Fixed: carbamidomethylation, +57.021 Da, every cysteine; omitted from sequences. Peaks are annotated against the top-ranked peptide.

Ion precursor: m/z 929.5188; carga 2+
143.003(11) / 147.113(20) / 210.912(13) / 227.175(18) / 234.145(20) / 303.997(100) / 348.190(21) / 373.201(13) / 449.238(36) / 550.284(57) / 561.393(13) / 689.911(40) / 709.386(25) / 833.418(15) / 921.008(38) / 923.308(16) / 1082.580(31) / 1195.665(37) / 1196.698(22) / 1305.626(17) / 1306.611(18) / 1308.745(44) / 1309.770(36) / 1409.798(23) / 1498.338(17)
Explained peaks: 147.113 y1; 227.175 b2; 234.145 y2; 348.190 y3; 449.238 y4; 550.284 y5; 709.386 y12 2+; 921.008 precursor-NH3 2+; 1082.580 b9; 1195.665 b10; 1308.745 b11; 1409.798 b12
Candidate: IIVDELRQDIITTNSK, 99%
Modified residues: none
Theoretical neutral mass: 1857.0207 Da
Precursor error: +1.2 ppm
Explained intensity: 53%
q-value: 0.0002
Protein match: Small ribosomal subunit protein RACK1 (gnb2l1, O42248)
Neutral mass: 1857.023 Da

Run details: Sampled organism(s): Danio rerio. Outer segments isolated from dissected retinae, sucrose gradient enrichment, iST kit digestion (trypsin), iRT spike-in; nanoLC C18 (M-Class) on Q Exactive HF-X, DDA top20 HCD, label-free quantification. Protease: trypsin. The spectra were recorded with HCD fragmentation.